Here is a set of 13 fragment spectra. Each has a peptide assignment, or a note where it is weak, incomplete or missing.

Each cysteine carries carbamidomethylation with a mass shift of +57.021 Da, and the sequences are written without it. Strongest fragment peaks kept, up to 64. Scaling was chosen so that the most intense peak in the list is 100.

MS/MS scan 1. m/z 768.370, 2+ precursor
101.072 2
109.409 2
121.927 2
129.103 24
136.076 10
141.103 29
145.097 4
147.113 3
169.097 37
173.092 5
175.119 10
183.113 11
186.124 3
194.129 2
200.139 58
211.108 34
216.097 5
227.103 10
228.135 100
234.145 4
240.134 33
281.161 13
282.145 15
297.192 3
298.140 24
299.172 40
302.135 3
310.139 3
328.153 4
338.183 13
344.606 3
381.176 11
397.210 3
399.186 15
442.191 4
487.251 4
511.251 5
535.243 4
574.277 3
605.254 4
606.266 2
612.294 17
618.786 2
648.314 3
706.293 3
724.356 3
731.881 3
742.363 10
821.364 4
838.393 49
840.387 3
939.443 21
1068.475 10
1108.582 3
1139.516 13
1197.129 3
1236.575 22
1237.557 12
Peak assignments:
* 147.113 = y1
* 234.145 = y2
* 397.210 = y3
* 511.251 = y4
* 612.294 = y5
* 838.393 = y7
* 939.443 = y8
* 1068.475 = y9
* 1139.516 = y10
* 1236.575 = y11
* 618.786 = y11²⁺
* 228.135 = b2
* 299.172 = b3
* 129.103 = y1-H2O
* 821.364 = y7-NH3
* 211.108 = b2-NH3
* 281.161 = b3-H2O
* 282.145 = b3-NH3
* 200.139 = a2
* 141.103 = internal AP-CO
* 169.097 = internal AP
* 216.097 = internal TN
* 227.103 = internal PE
* 240.134 = internal APA
* 298.140 = internal PAE
* 302.135 = internal AET
* 310.139 = internal ETP-H2O
* 328.153 = internal ETP
* 399.186 = internal PAET
* 442.191 = internal PETN
* 605.254 = internal PETNY
* 136.076 = imm(Y)
Leading candidate: NLAPAETPETNYSK isolated at M+1 (confident, 99%)

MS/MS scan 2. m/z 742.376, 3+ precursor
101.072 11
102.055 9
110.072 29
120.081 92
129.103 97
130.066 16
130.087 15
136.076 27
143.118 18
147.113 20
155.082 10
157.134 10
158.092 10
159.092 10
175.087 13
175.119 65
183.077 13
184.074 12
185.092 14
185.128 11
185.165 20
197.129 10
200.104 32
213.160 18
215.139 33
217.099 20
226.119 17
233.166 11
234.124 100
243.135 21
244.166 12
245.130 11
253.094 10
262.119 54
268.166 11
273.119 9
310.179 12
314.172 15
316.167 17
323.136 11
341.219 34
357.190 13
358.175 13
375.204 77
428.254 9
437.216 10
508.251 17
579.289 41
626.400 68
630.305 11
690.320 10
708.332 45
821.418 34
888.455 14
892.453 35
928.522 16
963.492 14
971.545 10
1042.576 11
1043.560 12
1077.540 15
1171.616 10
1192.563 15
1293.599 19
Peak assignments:
* 175.119 = y1
* 437.216 = y3
* 508.251 = y4
* 579.289 = y5
* 708.332 = y6
* 821.418 = y7
* 892.453 = y8
* 963.492 = y9
* 1077.540 = y10
* 1192.563 = y11
* 1293.599 = y12
* 262.119 = b2
* 375.204 = b3
* 158.092 = y1-NH3
* 273.119 = y2-NH3
* 690.320 = y6-H2O
* 357.190 = b3-H2O
* 358.175 = b3-NH3
* 234.124 = a2
* 157.134 = internal AI-CO
* 185.128 = internal AI
* 185.165 = internal LV-CO
* 213.160 = internal LV
* 215.139 = internal IE-CO
* 243.135 = internal IE
* 314.172 = internal VVD
* 102.055 = imm(E)
* 120.081 = imm(F)
Leading candidate: NFLVVDNKTDNAAIEAAFDR isolated at M+2 (probable, 95%)

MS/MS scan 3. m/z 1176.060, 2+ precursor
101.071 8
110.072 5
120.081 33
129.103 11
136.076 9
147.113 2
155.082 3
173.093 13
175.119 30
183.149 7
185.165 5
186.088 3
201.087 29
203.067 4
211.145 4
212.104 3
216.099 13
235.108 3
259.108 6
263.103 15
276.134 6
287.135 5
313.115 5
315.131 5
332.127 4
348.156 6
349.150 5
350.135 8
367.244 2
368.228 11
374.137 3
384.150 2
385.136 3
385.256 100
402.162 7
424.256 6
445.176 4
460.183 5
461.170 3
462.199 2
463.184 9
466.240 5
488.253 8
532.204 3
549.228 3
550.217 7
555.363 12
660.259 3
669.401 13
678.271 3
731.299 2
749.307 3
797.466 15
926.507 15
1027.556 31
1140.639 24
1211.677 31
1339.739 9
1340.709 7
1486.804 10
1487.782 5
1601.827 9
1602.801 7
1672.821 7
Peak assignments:
* 175.119 = y1
* 385.256 = y3
* 555.363 = y5
* 669.401 = y6
* 797.466 = y7
* 926.507 = y8
* 1027.556 = y9
* 1140.639 = y10
* 1211.677 = y11
* 1339.739 = y12
* 1486.804 = y13
* 1601.827 = y14
* 201.087 = b2
* 348.156 = b3
* 463.184 = b4
* 550.217 = b5
* 678.271 = b6
* 749.307 = b7
* 367.244 = y3-H2O
* 368.228 = y3-NH3
* 445.176 = b4-H2O
* 532.204 = b5-H2O
* 660.259 = b6-H2O
* 731.299 = b7-H2O
* 173.093 = a2
* 183.149 = internal IP-CO
* 203.067 = internal DS
* 211.145 = internal IP
* 216.099 = internal SQ
* 235.108 = internal FD-CO
* 263.103 = internal FD
* 276.134 = internal FQ
* 287.135 = internal SQA
* 315.131 = internal QAD
* 332.127 = internal FDS-H2O
* 350.135 = internal FDS
* 402.162 = internal DSQA
* 462.199 = internal QADF
* 101.071 = imm(Q)
* 120.081 = imm(F)
Leading candidate: AEFDSQADFQALTEQNGIPIR isolated at M+1 (likely, 80%); or AEFDSQADFQ[Deamidated]ALTEQNGIPIR (unlikely, 15%)
The extra dalton could be deamidation or an isotope peak.

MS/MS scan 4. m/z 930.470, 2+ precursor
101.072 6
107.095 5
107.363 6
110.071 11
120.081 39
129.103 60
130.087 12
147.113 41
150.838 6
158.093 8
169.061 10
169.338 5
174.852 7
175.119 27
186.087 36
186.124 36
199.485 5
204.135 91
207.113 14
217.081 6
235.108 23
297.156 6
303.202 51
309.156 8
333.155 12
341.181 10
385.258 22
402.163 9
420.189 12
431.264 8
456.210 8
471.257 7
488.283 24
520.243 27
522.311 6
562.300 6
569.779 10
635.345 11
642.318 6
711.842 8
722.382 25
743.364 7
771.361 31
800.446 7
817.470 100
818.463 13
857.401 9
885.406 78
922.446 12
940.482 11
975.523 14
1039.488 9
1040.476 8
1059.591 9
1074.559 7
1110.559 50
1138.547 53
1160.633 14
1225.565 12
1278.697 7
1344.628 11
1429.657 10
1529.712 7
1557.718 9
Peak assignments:
* 147.113 = y1
* 204.135 = y2
* 303.202 = y3
* 431.264 = y4
* 488.283 = y5
* 635.345 = y6
* 722.382 = y7
* 975.523 = y10
* 642.318 = b5
* 771.361 = b6
* 885.406 = b7
* 1039.488 = b9
* 520.243 = b9²⁺
* 1138.547 = b10
* 569.779 = b10²⁺
* 1225.565 = b11
* 1429.657 = b13
* 1557.718 = b14
* 857.401 = b16²⁺
* 129.103 = y1-H2O
* 130.087 = y1-NH3
* 186.124 = y2-H2O
* 471.257 = y5-NH3
* 1344.628 = y13-NH3
* 743.364 = a6
* 1110.559 = a10
* 158.093 = internal GQ-CO
* 186.087 = internal GQ
* 207.113 = internal SF-CO
* 235.108 = internal SF
* 333.155 = internal FGQ
* 341.181 = internal PGVS
* 420.189 = internal SFGQ
* 101.072 = imm(Q)
* 120.081 = imm(F)
Leading candidate: ENVRE[Methyl]ENPGVSFGQVGK (unlikely, 30%); or E[Methyl]NVREENPGVSFGQVGK (unlikely, 30%); or ENVR[Methyl]EENPGVSFGQVGK (unlikely, 20%); or ENVREE[Methyl]NPGVSFGQVGK (unlikely, 5%)
The doubt is over which residue is modified.

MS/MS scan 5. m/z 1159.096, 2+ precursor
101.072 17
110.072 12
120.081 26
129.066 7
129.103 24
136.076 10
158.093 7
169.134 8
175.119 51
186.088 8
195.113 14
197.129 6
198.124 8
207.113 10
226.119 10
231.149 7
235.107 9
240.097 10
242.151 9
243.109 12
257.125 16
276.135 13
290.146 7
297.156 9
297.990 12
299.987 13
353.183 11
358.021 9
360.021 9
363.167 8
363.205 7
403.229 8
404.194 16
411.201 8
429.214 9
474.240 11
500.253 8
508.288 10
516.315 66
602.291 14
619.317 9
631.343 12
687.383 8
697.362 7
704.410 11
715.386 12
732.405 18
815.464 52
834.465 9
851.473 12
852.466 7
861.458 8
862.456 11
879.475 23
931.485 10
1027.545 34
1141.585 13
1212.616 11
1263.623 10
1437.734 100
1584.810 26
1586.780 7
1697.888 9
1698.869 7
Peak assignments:
* 175.119 = y1
* 290.146 = y2
* 403.229 = y3
* 516.315 = y4
* 631.343 = y5
* 815.464 = y7
* 1027.545 = y9
* 1141.585 = y10
* 1212.616 = y11
* 1437.734 = y13
* 1584.810 = y14
* 1697.888 = y15
* 363.205 = b3
* 619.317 = b5
* 732.405 = b6
* 879.475 = b7
* 158.093 = y1-NH3
* 198.124 = b2-H2O
* 474.240 = b4-NH3
* 602.291 = b5-NH3
* 715.386 = b6-NH3
* 861.458 = b7-H2O
* 704.410 = a6
* 851.473 = a7
* 186.088 = internal AN
* 207.113 = internal SF-CO
* 226.119 = internal PQ
* 235.107 = internal SF
* 242.151 = internal QL
* 257.125 = internal QQ
* 276.135 = internal FQ
* 297.156 = internal PQA
* 363.167 = internal SFQ
* 404.194 = internal FQQ
* 411.201 = internal PQAN
* 101.072 = imm(Q)
* 120.081 = imm(F)
* 862.456 = b7-H2O+i
Leading candidate: KSFQQLFPQANPDALDLLDR isolated at M+1 (confident, 99%)

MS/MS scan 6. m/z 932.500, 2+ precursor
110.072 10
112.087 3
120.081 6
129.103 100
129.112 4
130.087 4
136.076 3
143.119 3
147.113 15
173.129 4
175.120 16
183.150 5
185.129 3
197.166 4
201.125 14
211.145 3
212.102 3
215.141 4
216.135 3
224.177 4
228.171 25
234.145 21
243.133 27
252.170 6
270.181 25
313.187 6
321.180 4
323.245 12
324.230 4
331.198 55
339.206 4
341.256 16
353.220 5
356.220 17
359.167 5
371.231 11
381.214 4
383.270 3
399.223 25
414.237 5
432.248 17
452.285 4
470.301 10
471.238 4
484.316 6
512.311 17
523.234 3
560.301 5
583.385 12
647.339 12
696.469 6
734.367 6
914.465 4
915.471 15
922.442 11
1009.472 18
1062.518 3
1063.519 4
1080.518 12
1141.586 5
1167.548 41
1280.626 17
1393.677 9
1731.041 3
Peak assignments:
* 147.113 = y1
* 234.145 = y2
* 331.198 = y3
* 432.248 = y4
* 560.301 = y5
* 647.339 = y6
* 734.367 = y7
* 922.442 = y9
* 1009.472 = y10
* 1080.518 = y11
* 1167.548 = y12
* 1280.626 = y13
* 228.171 = b2
* 341.256 = b3
* 470.301 = b4
* 583.385 = b5
* 696.469 = b6
* 129.103 = y1-H2O
* 130.087 = y1-NH3
* 216.135 = y2-H2O
* 313.187 = y3-H2O
* 414.237 = y4-H2O
* 1062.518 = y11-H2O
* 211.145 = b2-NH3
* 323.245 = b3-H2O
* 324.230 = b3-NH3
* 452.285 = b4-H2O
* 173.129 = internal LS-CO
* 201.125 = internal LS
* 215.141 = internal LE-CO
* 243.133 = internal LE
* 353.220 = internal KLE-H2O
* 356.220 = internal LEL
* 371.231 = internal KLE
* 484.316 = internal KLEL
* 1063.519 = y11-H2O+i
Leading candidate: VKLELLSASSTSSQTPSK isolated at M+1 (confident, 99%)

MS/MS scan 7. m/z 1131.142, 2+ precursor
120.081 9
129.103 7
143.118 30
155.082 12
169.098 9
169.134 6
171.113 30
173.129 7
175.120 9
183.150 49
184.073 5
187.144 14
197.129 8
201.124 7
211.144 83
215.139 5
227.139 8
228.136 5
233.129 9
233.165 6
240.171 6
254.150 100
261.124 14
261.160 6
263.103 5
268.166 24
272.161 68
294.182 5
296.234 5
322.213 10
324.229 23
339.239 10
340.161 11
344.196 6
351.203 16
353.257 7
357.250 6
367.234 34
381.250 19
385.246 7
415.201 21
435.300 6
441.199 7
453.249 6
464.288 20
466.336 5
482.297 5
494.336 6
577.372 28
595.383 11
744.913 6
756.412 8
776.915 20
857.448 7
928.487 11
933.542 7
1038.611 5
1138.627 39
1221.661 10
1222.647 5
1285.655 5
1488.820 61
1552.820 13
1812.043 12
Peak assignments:
* 175.120 = y1
* 756.412 = y6
* 857.448 = y7
* 928.487 = y8
* 1138.627 = y10
* 1285.655 = y11
* 1552.820 = y14
* 776.915 = y14²⁺
* 171.113 = b2
* 272.161 = b3
* 385.246 = b4
* 482.297 = b5
* 595.383 = b6
* 1221.661 = y11-CH4SO
* 1488.820 = y14-CH4SO
* 744.913 = y14-CH4SO²⁺
* 1812.043 = y17-CH4SO
* 254.150 = b3-H2O
* 367.234 = b4-H2O
* 464.288 = b5-H2O
* 577.372 = b6-H2O
* 143.118 = a2
* 357.250 = a4
* 155.082 = internal PG
* 183.150 = internal IP-CO
* 187.144 = internal IT-CO
* 197.129 = internal IT-H2O
* 211.144 = internal IP
* 215.139 = internal IT
* 233.165 = internal FI-CO
* 261.160 = internal FI
* 268.166 = internal IPG
* 324.229 = internal IPI
* 381.250 = internal IIPG
* 415.201 = internal PGIM[Oxidation]
* 120.081 = imm(F)
Leading candidate: GITIPIIPGIM[Oxidation]PIATYASFIR isolated at M+1 (confident, 99%)

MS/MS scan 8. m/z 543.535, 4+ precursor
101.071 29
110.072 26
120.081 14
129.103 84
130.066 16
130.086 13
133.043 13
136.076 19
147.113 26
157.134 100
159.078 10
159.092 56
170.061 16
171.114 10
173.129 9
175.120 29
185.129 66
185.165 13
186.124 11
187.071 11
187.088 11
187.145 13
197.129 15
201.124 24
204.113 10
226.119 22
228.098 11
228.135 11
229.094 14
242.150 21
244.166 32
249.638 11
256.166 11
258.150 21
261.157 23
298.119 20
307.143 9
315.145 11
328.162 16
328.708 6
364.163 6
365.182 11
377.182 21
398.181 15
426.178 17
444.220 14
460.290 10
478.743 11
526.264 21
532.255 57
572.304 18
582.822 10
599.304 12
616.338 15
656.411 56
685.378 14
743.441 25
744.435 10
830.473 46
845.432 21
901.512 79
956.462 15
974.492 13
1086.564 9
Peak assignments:
* 147.113 = y1
* 307.143 = y2
* 364.163 = y3
* 532.255 = y5
* 845.432 = y8
* 1086.564 = y10
* 444.220 = b4
* 478.743 = b8²⁺
* 129.103 = y1-H2O
* 130.086 = y1-NH3
* 956.462 = y9-NH3
* 599.304 = y11-NH3²⁺
* 526.264 = b5-NH3
* 101.071 = imm(Q)
* 133.043 = imm(C(cam))
* 159.092 = imm(W)
Leading candidate: SKNNVVQWQLQANKPAGCK isolated at M+1 (probable, 85%)

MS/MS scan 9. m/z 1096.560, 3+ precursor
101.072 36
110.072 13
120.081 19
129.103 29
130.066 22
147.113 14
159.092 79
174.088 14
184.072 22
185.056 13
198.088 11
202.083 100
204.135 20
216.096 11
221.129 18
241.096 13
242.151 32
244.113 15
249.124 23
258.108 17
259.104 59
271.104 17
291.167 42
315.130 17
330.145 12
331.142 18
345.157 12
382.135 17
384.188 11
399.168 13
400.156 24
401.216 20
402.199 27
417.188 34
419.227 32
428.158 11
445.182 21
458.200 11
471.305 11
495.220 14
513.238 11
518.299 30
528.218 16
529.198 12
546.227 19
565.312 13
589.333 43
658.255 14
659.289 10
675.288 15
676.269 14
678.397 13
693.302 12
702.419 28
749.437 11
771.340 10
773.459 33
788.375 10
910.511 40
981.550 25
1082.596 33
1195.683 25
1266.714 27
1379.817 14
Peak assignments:
* 147.113 = y1
* 204.135 = y2
* 291.167 = y3
* 419.227 = y4
* 518.299 = y5
* 589.333 = y6
* 702.419 = y7
* 773.459 = y8
* 910.511 = y9
* 981.550 = y10
* 1082.596 = y11
* 1195.683 = y12
* 1266.714 = y13
* 1379.817 = y14
* 202.083 = b2
* 259.104 = b3
* 445.182 = b4
* 546.227 = b5
* 693.302 = b6
* 129.103 = y1-H2O
* 401.216 = y4-H2O
* 402.199 = y4-NH3
* 184.072 = b2-H2O
* 185.056 = b2-NH3
* 241.096 = b3-H2O
* 428.158 = b4-NH3
* 528.218 = b5-H2O
* 529.198 = b5-NH3
* 675.288 = b6-H2O
* 676.269 = b6-NH3
* 788.375 = b7-H2O
* 174.088 = a2
* 417.188 = a4
* 221.129 = internal TF-CO
* 242.151 = internal LQ
* 249.124 = internal TF
* 258.108 = internal QE
* 315.130 = internal AQD
* 331.142 = internal SGW
* 345.157 = internal GWT
* 101.072 = imm(Q)
* 110.072 = imm(H)
* 120.081 = imm(F)
* 159.092 = imm(W)
Leading candidate: NSGWTFLQSNSLQEAQDLALTAHALAVQSGK isolated at M+2 (probable, 90%)

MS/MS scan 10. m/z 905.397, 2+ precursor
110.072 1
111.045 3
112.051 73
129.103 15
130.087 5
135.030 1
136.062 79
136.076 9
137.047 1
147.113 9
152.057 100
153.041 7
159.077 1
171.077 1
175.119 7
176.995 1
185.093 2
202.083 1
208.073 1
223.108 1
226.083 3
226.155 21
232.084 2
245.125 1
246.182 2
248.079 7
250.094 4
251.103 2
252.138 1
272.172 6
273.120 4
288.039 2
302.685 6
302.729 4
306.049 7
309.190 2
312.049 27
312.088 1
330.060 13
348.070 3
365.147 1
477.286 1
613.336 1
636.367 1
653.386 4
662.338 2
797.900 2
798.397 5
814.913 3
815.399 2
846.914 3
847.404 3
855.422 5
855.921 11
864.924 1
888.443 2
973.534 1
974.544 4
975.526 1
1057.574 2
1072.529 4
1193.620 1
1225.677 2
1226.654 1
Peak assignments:
* 147.113 = y1
* 246.182 = y2
* 251.103 = b2
* 365.147 = b4
* 129.103 = y1-H2O
* 130.087 = y1-NH3
* 223.108 = a2
* 855.921 = precursor-H3PO4²⁺
* 136.076 = imm(Y)
Leading candidate: YSGGASSM[Oxidation]T[Phospho]GDRPVTVK isolated at M+1 (unlikely, 10%); or YSGGASSM[Oxidation]TGDRPVT[Phospho]VK isolated at M+1 (unlikely, 10%); or YSGGAS[Phospho]SM[Oxidation]TGDRPVTVK isolated at M+1 (unlikely, 10%); or YSGGASS[Phospho]M[Oxidation]TGDRPVTVK isolated at M+1 (unlikely, 5%)
The doubt is over which residue is modified.

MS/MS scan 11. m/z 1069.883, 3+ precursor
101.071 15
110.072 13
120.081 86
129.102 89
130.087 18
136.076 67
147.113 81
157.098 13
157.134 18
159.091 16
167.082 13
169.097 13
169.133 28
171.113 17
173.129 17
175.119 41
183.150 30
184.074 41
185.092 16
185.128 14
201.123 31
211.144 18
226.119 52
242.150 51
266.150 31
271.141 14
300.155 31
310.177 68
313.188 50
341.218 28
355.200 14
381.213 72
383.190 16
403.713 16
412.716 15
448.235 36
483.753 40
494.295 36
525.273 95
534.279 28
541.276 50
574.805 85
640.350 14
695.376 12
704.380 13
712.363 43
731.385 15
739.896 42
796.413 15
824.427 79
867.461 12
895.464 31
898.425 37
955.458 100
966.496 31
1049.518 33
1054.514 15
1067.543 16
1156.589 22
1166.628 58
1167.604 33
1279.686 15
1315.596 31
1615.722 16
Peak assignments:
* 147.113 = y1
* 310.177 = y2
* 381.213 = y3
* 494.295 = y4
* 712.363 = y6
* 898.425 = y8
* 955.458 = y9
* 1054.514 = y10
* 1315.596 = y12
* 541.276 = b5
* 271.141 = b5²⁺
* 824.427 = b8
* 412.716 = b8²⁺
* 895.464 = b9
* 448.235 = b9²⁺
* 966.496 = b10
* 483.753 = b10²⁺
* 1067.543 = b11
* 534.279 = b11²⁺
* 1166.628 = b12
* 1279.686 = b13
* 640.350 = b13²⁺
* 704.380 = b14²⁺
* 739.896 = b15²⁺
* 129.102 = y1-H2O
* 130.087 = y1-NH3
* 403.713 = b8-H2O²⁺
* 1049.518 = b11-H2O
* 525.273 = b11-H2O²⁺
* 574.805 = b12-H2O²⁺
* 695.376 = b14-H2O²⁺
* 731.385 = b15-NH3²⁺
* 867.461 = a9
* 157.098 = internal VG
* 157.134 = internal AI-CO
* 167.082 = internal PS-H2O
* 171.113 = internal VA
* 173.129 = internal TV-CO
* 185.092 = internal PS
* 185.128 = internal AI
* 201.123 = internal TV
* 242.150 = internal LQ
* 300.155 = internal IGE
* 313.188 = internal LQA
* 341.218 = internal VLQ
* 355.200 = internal PSVA
* 383.190 = internal PTPS
* 101.071 = imm(Q)
* 136.076 = imm(Y)
Leading candidate: ARDPTPSVAATVLQAIGELCTVGGESMLAYK isolated at M+2 (confident, 99%)

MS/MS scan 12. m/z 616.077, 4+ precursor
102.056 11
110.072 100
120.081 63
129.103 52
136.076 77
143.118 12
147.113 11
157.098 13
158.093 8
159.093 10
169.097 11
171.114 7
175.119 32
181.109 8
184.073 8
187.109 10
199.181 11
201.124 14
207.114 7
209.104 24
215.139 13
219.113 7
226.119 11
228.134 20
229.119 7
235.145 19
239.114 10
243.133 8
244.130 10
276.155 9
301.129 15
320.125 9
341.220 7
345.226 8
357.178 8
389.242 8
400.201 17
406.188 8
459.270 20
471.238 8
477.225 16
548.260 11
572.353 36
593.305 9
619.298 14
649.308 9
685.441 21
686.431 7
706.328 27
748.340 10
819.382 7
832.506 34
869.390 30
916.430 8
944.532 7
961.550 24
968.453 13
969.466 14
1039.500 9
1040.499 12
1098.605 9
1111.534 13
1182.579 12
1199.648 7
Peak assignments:
* 175.119 = y1
* 345.226 = y3
* 459.270 = y4
* 572.353 = y5
* 685.441 = y6
* 832.506 = y7
* 961.550 = y8
* 1098.605 = y9
* 1199.648 = y10
* 400.201 = b3
* 471.238 = b4
* 748.340 = b6
* 158.093 = y1-NH3
* 944.532 = y8-NH3
* 235.145 = a2
* 129.103 = internal VG-CO
* 143.118 = internal GI-CO
* 157.098 = internal VG
* 171.114 = internal GI
* 181.109 = internal HA-CO
* 209.104 = internal HA
* 215.139 = internal IT
* 228.134 = internal LN
* 239.114 = internal TH
* 244.130 = internal DK
* 301.129 = internal YH
* 341.220 = internal ILN
* 102.056 = imm(E)
* 110.072 = imm(H)
* 120.081 = imm(F)
* 136.076 = imm(Y)
Leading candidate: VYHAYNDKVGITHEFILNGLR isolated at M+2 (confident, 98%)

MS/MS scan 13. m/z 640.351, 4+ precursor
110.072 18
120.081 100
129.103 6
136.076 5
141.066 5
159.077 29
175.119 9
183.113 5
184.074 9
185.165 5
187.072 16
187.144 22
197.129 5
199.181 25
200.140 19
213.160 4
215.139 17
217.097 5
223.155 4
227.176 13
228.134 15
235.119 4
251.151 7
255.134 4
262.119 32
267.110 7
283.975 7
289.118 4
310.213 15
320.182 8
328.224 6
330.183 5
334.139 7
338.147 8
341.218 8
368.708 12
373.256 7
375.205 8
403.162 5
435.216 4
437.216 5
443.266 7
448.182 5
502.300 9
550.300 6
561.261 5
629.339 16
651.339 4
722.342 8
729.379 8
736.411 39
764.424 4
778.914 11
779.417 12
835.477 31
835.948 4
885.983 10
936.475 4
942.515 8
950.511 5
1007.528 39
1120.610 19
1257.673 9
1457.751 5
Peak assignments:
* 175.119 = y1
* 373.256 = y3
* 502.300 = y4
* 320.182 = y5²⁺
* 736.411 = y6
* 368.708 = y6²⁺
* 835.477 = y7
* 950.511 = y8
* 1007.528 = y9
* 1120.610 = y10
* 1257.673 = y11
* 629.339 = y11²⁺
* 1457.751 = y13
* 729.379 = y13²⁺
* 778.914 = y14²⁺
* 885.983 = y16²⁺
* 942.515 = y17²⁺
* 187.072 = b2
* 334.139 = b3
* 448.182 = b4
* 561.261 = b5
* 159.077 = a2
* 185.165 = internal IV-CO
* 187.144 = internal LT-CO
* 197.129 = internal VP
* 199.181 = internal LI-CO
* 200.140 = internal NL-CO
* 213.160 = internal IV
* 215.139 = internal LT
* 223.155 = internal HL-CO
* 227.176 = internal LI
* 228.134 = internal NL
* 235.119 = internal PH
* 251.151 = internal HL
* 262.119 = internal FN
* 267.110 = internal EH
* 310.213 = internal ILT-H2O
* 328.224 = internal ILT
* 338.147 = internal AEH
* 341.218 = internal NLI
* 375.205 = internal FNL
* 437.216 = internal VAEH
* 110.072 = imm(H)
* 120.081 = imm(F)
* 779.417 = y14²⁺+i
Leading candidate: DAFNLILTIVAEHLGDVPHEVVR isolated at M+1 (confident, 99%)

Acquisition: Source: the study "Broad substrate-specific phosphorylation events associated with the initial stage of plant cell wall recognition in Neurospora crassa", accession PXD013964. The sample derives from Neurospora crassa. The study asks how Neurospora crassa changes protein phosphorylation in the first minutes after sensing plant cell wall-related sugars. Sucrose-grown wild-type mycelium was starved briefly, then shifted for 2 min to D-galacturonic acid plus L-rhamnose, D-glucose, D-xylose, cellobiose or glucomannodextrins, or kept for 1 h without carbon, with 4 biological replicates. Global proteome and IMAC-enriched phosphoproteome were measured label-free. Digestion of the proteins employed trypsin. Instrument | Q Exactive.